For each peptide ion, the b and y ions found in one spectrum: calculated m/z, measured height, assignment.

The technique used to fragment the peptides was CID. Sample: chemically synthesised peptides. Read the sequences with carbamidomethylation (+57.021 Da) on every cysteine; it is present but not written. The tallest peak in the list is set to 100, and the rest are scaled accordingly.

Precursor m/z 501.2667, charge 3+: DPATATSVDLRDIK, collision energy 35
147.113   3 y1
188.116   1 y3++
213.087   14 b2
260.197   74 y2
266.166   9 y4++
284.124   26 b3
322.708   38 y5++
375.224   1 y3
380.222   2 y6++
385.172   35 b4
429.756   3 y7++
456.209   6 b5
473.272   17 y8++
531.325   2 y4
557.257   7 b6
564.288   6 b11++
609.838   100 y11++
621.802   72 b12++
644.289   7 b7
644.409   7 y5
645.357   83 y12++
678.344   5 b13++
693.883   3 y13++
743.357   2 b8
759.436   3 y6
858.384   20 b9
858.504   20 y7
945.536   1 y8
971.468   1 b10
1046.584   1 y9
1127.569   1 b11
1242.596   1 b12

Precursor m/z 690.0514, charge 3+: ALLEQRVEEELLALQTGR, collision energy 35
231.127   1 y4++
232.140   11 y2
287.669   1 y5++
298.213   1 b3
323.188   1 y6++
333.188   26 y3
356.211   1 b6++
379.730   2 y7++
427.255   2 b4
436.272   1 y8++
461.247   54 y4
470.267   1 b8++
534.788   2 b9++
555.314   1 b5
565.314   1 y10++
574.331   62 y5
599.309   64 b10++
645.368   55 y6
655.851   46 b11++
679.370   4 y12++
711.415   1 b6
712.393   47 b12++
747.912   99 b13++
757.420   1 y13++
758.452   20 y7
804.454   100 b14++
810.483   2 b7
821.450   1 y14++
868.483   19 b15++
871.536   2 y8
885.971   1 y15++
919.007   77 b16++
939.526   7 b8
942.513   4 y16++
947.518   6 b17++
1000.579   1 y9
1068.568   1 b9
1129.621   1 y10
1197.611   7 b10
1258.664   1 y11
1310.695   6 b11
1357.732   1 y12
1423.779   2 b12
1494.816   1 b13
1607.900   1 b14

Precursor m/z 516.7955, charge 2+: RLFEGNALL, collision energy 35
245.186   7 y2
270.192   1 b2
302.166   1 b5++
316.223   1 y3
359.188   1 b6++
394.706   26 b7++
417.261   2 b3
430.266   1 y4
451.248   100 b8++
487.287   1 y5
546.303   2 b4
603.325   1 b5
616.330   2 y6
717.368   3 b6
763.398   1 y7
788.405   46 b7
901.489   21 b8

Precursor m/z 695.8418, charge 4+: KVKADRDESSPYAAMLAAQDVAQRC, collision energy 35
214.155   1 b4++
228.171   1 b2
232.108   1 y3++
233.482   1 b6+++
314.838   1 b8+++
317.160   1 y5++
335.150   21 y2
343.849   1 b9+++
349.719   1 b6++
356.266   2 b3
372.860   4 b10+++
405.211   1 b11+++
407.233   1 b7++
427.303   1 b4
438.703   4 y7++
463.208   41 y3
471.754   1 b8++
474.222   3 y8++
483.244   1 b13+++
506.923   3 b14+++
509.740   1 y9++
515.270   1 b9++
534.245   33 y4
542.330   2 b5
550.603   4 b15+++
558.786   2 b10++
566.282   1 y10++
588.298   31 b16+++
607.312   4 b11++
611.977   45 b17+++
631.803   2 y11++
633.314   12 y5
635.656   17 b18+++
667.321   2 y12++
678.342   29 b19+++
688.844   1 b12++
698.431   1 b6
716.685   59 b20+++
724.362   3 b13++
748.341   16 y6
749.707   82 b21+++
759.881   8 b14++
773.386   58 b22+++
784.371   1 y14++
785.355   1 y21+++
809.034   1 y22+++
813.458   1 b7
825.401   26 b15++
868.106   100 b24+++
876.399   12 y7
876.414   12 y16++
881.943   21 b16++
884.755   2 y24+++
917.462   20 b17++
919.930   1 y17++
942.500   1 b8
947.436   8 y8
952.980   21 b18++
984.451   1 y18++
1017.010   2 b19++
1018.473   4 y9
1029.532   1 b9
1074.523   8 b20++
1116.564   1 b10
1124.057   3 b21++
1131.557   1 y10
1159.576   3 b22++
1177.529   1 y21++
1213.617   3 b11
1223.605   1 b23++
1262.598   1 y11

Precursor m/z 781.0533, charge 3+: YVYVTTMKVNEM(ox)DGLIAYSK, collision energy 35
234.145   1 y2
234.626   1 y4++
263.139   14 b2
291.168   1 y5++
376.221   1 y7++
397.208   3 y3
426.202   15 b3
468.245   9 y4
493.754   1 b8++
507.252   4 y9++
525.271   11 b4
543.289   2 b9++
571.774   3 y10++
581.329   12 y5
600.310   6 b10++
626.318   8 b5
628.795   5 y11++
664.831   3 b11++
678.329   4 y12++
694.413   12 y6
727.366   8 b6
738.349   8 b12++
742.377   18 y13++
751.435   10 y7
807.897   24 y14++
824.373   5 b14++
858.407   33 b7
858.421   33 y15++
866.462   7 y8
880.915   9 b15++
908.945   100 y16++
937.457   6 b16++
958.479   41 y17++
972.976   3 b17++
986.502   3 b8
1013.497   7 y9
1054.508   2 b18++
1085.570   5 b9
1089.545   4 y19++
1098.024   2 b19++
1142.540   2 y10
1199.613   2 b10
1256.583   1 y11
1328.656   1 b11
1355.651   1 y12
1475.691   1 b12
1483.746   1 y13

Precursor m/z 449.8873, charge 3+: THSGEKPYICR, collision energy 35
168.078   1 y2++
175.119   2 y1
224.620   1 y3++
239.114   31 b2
320.656   1 b6++
326.146   4 b3
335.150   3 y2
354.679   28 y5++
369.182   2 b7++
383.167   1 b4
418.726   4 y6++
448.234   1 y3
450.714   1 b8++
483.247   1 y7++
507.256   1 b9++
512.210   34 b5
555.274   100 y9++
587.271   1 b10++
611.297   5 y4
623.803   2 y10++
640.305   7 b6
708.350   19 y5
836.445   1 y6
900.421   1 b8
965.487   1 y7
1013.505   1 b9

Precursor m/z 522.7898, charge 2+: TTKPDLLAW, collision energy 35
203.103   4 b2
205.097   45 y1
276.134   31 y2
331.198   4 b3
385.226   2 b7++
389.218   3 y3
420.745   9 b8++
421.742   3 y7++
428.250   1 b4
472.266   1 y8++
502.302   1 y4
543.277   1 b5
617.329   1 y5
656.361   5 b6
714.382   9 y6
769.445   41 b7
840.483   100 b8
842.477   12 y7
943.525   1 y8

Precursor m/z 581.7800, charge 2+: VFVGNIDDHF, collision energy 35
166.086   1 y1
247.144   46 b2
303.145   2 y2
346.213   13 b3
380.667   1 y6++
403.234   4 b4
409.177   1 y7++
418.172   6 y3
458.712   32 y8++
499.241   13 b9++
517.277   5 b5
532.246   10 y9++
533.199   33 y4
630.361   6 b6
646.283   10 y5
745.388   3 b7
760.326   12 y6
817.348   68 y7
860.415   1 b8
916.416   100 y8
997.474   3 b9
1063.484   3 y9

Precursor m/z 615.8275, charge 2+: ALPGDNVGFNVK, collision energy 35
185.128   1 b2
246.181   1 y2
282.181   1 b3
339.203   1 b4
360.224   1 y3
389.216   1 y7++
446.730   1 y8++
454.230   1 b5
475.241   1 y9++
507.293   1 y4
523.767   100 y10++
564.314   1 y5
568.273   1 b6
580.309   1 y11++
663.382   1 y6
667.341   1 b7
724.362   1 b8
777.425   1 y7
871.431   1 b9
892.452   1 y8
949.474   1 y9
985.474   1 b10
1046.526   3 y10
1084.542   1 b11

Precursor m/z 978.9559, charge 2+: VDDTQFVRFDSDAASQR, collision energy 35
303.178   1 y2
330.130   1 b3
390.210   2 y3
425.188   1 y8++
431.177   1 b4
461.247   1 y4
481.241   1 b8++
532.284   59 y5
559.236   1 b5
576.773   1 y10++
612.288   1 b10++
626.307   1 y11++
647.311   1 y6
699.842   1 y12++
706.304   1 b6
713.318   1 b12++
734.343   41 y7
748.836   1 b13++
763.871   2 y13++
784.355   1 b14++
805.373   8 b7
814.395   100 y14++
849.370   6 y8
871.908   98 y15++
891.900   1 b16++
929.422   1 y16++
961.474   7 b8
996.438   8 y9
1108.542   2 b9
1152.539   1 y10
1223.569   44 b10
1251.608   1 y11
1310.601   1 b11
1398.676   1 y12
1425.628   54 b12
1496.665   1 b13
1526.735   1 y13
1567.702   3 b14
1654.734   1 b15
1782.793   3 b16

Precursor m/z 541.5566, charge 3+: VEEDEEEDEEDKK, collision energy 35
195.621   1 y3++
229.118   21 b2
260.142   1 y4++
275.208   8 y2
324.664   1 y5++
358.161   2 b3
382.177   2 y6++
390.235   1 y3
446.698   2 y7++
473.188   2 b4
511.220   2 y8++
519.277   1 y4
575.741   5 y9++
602.230   2 b5
633.254   13 y10++
648.320   2 y5
731.273   2 b6
738.778   1 b12++
762.297   100 y12++
763.347   16 y6
860.316   3 b7
892.389   1 y7
975.343   1 b8
1021.432   1 y8
1104.385   1 b9
1150.475   1 y9
1233.428   1 b10
1265.502   1 y10
1348.455   1 b11

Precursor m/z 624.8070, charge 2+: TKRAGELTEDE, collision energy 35
230.150   1 b2
263.087   6 y2
322.180   1 b6++
378.722   2 b7++
386.251   3 b3
392.130   1 y3
429.246   5 b8++
457.288   3 b4
493.178   35 y4
493.767   15 b9++
510.236   1 y9++
514.310   3 b5
551.280   100 b10++
574.283   2 y10++
606.262   14 y5
643.352   7 b6
735.304   1 y6
756.436   16 b7
792.326   1 y7
857.484   7 b8
863.363   4 y8
986.527   11 b9
1019.464   7 y9
1101.553   2 b10
1147.559   1 y10

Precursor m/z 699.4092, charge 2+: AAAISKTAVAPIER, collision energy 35
214.119   5 b3
304.162   1 y2
322.192   1 b7++
327.203   6 b4
407.245   1 b9++
414.235   6 b5
417.246   1 y3
428.748   1 y8++
442.764   1 b10++
491.290   1 b11++
492.795   6 y9++
514.298   31 y4
536.311   9 y10++
542.330   6 b6
585.336   43 y5
592.854   8 y11++
612.353   1 b13++
628.372   14 y12++
643.377   15 b7
663.891   4 y13++
684.404   27 y6
714.414   7 b8
755.441   44 y7
813.483   17 b9
856.489   100 y8
884.520   12 b10
981.573   1 b11
984.584   19 y9
1071.616   41 y10
1094.657   1 b12
1184.700   2 y11
1223.699   3 b13
1255.737   1 y12
1326.774   1 y13

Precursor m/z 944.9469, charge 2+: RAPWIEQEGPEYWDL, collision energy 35
325.198   1 b3
433.208   6 y3
441.235   1 b7++
511.278   10 b4
534.267   1 b9++
582.793   1 b10++
596.271   13 y4
624.362   27 b5
647.315   6 b11++
725.314   2 y5
728.846   33 b12++
753.404   23 b6
821.886   100 b13++
822.367   100 y6
879.388   82 y7
879.400   82 b14++
881.463   22 b7
1008.431   9 y8
1010.505   43 b8
1067.527   22 b9
1136.490   11 y9
1164.580   1 b10
1265.532   13 y10
1293.622   27 b11
1378.616   6 y11
1456.686   39 b12
1564.695   1 y12
1642.765   2 b13
1661.748   10 y13
1732.785   1 y14
1757.792   1 b14